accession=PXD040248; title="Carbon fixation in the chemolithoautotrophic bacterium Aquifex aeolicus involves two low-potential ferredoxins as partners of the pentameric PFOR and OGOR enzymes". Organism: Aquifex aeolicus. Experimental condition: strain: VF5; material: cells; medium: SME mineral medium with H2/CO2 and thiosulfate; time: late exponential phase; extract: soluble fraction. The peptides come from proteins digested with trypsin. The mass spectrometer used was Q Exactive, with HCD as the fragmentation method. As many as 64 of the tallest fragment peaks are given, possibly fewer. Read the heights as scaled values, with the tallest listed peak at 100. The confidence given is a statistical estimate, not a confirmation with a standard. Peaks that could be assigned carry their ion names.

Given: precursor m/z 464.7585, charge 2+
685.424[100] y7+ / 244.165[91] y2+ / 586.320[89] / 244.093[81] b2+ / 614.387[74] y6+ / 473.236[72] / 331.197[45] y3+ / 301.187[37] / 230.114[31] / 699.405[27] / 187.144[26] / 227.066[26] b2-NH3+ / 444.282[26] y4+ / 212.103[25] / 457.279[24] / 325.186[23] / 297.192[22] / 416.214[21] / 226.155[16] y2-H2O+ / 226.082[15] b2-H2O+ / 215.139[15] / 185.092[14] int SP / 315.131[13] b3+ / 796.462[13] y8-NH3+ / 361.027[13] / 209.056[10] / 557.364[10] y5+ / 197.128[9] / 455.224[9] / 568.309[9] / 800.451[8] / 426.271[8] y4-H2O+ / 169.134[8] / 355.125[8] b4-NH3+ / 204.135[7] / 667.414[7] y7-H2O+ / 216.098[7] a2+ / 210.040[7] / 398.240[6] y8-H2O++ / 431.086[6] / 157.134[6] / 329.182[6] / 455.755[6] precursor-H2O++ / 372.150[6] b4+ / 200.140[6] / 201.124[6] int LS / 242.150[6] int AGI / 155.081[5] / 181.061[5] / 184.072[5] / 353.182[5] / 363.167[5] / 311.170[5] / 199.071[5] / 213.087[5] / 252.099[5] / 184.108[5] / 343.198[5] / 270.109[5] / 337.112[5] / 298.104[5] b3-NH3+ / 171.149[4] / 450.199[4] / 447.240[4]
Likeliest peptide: DQAGILSPK (75%); or DQAGLLSPK (25%)